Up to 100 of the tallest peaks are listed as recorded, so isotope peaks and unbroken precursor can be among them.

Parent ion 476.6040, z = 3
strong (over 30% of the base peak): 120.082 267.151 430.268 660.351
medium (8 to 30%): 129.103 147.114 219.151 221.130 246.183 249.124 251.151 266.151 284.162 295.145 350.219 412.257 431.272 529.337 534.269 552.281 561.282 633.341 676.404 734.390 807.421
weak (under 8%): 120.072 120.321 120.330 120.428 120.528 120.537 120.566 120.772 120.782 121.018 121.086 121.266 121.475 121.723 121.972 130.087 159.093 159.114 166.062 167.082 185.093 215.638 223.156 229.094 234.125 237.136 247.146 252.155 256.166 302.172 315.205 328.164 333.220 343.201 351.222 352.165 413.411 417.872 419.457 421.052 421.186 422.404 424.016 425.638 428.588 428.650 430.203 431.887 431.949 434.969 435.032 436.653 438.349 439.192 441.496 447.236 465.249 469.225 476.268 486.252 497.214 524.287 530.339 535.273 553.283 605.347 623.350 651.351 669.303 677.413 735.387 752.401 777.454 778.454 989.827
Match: LHVDSVTFVPSVK, probability 99%
Elemental formula: C66H106N16O19
Explained intensity: 66%
Bond coverage: 10 of 12
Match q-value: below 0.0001
Neutral mass: 1426.790 Da
Stretches of unproven order: L1-H2, P10-S11
What each peak is: y1 at 147.11 | y2 at 246.18 | y4 at 430.27 | y4^2+ at 215.64 | y5 at 529.34 | y6 at 676.40 | y7 at 777.45 | b2 at 251.15 | b3 at 350.22 | b4 at 465.25 | b5 at 552.28 | b6 at 651.35 | b7 at 752.40 | y1-H2O at 129.10 | y1-NH3 at 130.09 | y3-H2O at 315.21 | y4-H2O at 412.26 | y5-H2O^2+ at 256.17 | b4-H2O at 447.24 | b5-H2O at 534.27 | b6-H2O at 633.34 | b7-H2O at 734.39 | a2 at 223.16 | a5 at 524.29 | internal PS-H2O at 167.08 | internal PS at 185.09 | internal FV-CO at 219.15 | internal TF-CO at 221.13 | internal HV at 237.14 | internal FV at 247.15 | internal TF at 249.12 | internal VPS-H2O at 266.15 | internal VPS at 284.16 | internal HVD at 352.17 | imm F at 120.08 | b2 M+1 at 252.16 | b3 M+1 at 351.22 | y4 M+1 at 431.27 | y5 M+1 at 530.34 | b5-H2O M+1 at 535.27 | b5 M+1 at 553.28 | y6 M+1 at 677.41 | b7-H2O M+1 at 735.39 | y7 M+1 at 778.45

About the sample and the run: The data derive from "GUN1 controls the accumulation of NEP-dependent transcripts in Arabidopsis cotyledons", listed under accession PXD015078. Sample origin: Arabidopsis thaliana. Conditions of this sample: strain: Col-0; genotype: wild type; material: seedlings (cotyledons); treatment: lincomycin; time: 6 days after sowing; extract: soluble protein fraction. Protease for the digest: trypsin. What were the spectra measured on? Q Exactive.